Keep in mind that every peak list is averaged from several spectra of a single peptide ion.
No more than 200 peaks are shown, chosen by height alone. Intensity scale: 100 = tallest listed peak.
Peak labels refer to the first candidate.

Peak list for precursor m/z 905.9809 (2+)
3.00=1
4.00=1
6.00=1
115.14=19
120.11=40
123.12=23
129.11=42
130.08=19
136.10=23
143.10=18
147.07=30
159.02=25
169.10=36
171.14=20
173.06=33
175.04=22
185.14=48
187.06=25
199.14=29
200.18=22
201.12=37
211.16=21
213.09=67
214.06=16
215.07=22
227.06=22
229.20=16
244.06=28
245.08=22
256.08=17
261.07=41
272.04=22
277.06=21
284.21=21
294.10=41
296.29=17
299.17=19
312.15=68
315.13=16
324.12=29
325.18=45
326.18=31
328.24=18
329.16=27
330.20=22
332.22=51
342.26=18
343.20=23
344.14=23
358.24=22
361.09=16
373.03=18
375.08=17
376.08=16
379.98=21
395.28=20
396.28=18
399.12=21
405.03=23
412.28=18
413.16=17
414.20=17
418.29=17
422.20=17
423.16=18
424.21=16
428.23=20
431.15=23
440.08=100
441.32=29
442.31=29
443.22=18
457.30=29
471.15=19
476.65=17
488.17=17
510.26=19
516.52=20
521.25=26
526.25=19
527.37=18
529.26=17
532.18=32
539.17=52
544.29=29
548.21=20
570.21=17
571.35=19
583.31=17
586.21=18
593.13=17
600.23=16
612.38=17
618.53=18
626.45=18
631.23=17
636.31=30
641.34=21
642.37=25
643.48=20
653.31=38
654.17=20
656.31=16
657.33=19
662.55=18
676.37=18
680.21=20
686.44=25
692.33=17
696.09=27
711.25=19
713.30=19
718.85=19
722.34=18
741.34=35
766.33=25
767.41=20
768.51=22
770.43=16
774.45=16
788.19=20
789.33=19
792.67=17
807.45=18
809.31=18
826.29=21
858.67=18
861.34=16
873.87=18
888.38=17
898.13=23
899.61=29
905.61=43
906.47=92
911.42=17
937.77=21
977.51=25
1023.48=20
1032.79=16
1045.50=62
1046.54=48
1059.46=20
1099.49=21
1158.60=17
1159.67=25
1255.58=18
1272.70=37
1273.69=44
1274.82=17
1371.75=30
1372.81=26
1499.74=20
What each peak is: 129.11 y1-H2O, 147.07 y1, 185.14 a2, 213.09 b2, 244.06 y2-NH3, 261.07 y2, 284.21 a3, 294.10 b3-H2O, 312.15 b3, 315.13 y3-NH3, 332.22 y3, 414.20 y4-NH3, 422.20 b4-H2O, 423.16 b4-NH3, 431.15 y4, 440.08 b4, 521.25 b5-H2O, 539.17 b5, 544.29 y5, 636.31 b6-NH3, 653.31 b6, 654.17 b6 13C, 656.31 y6-NH3, 686.44 y13++, 766.33 b7, 1023.48 b10, 1045.50 y10, 1046.54 y10 13C, 1158.60 y11, 1255.58 y12-NH3, 1272.70 y12, 1371.75 y13, 1372.81 y13 13C, 1499.74 y14
Leading candidate: DPVQVNIGSIDELVANK
Chance of being right: 0.99
Lower-ranked matches: nothing close
Chemical formula: C78H131N21O28; Calculated monoisotopic mass: 1809.9472 Da

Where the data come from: This one is from Zea mays. Fragmentation | HCD. Fragment tolerance: 0.5 m/z.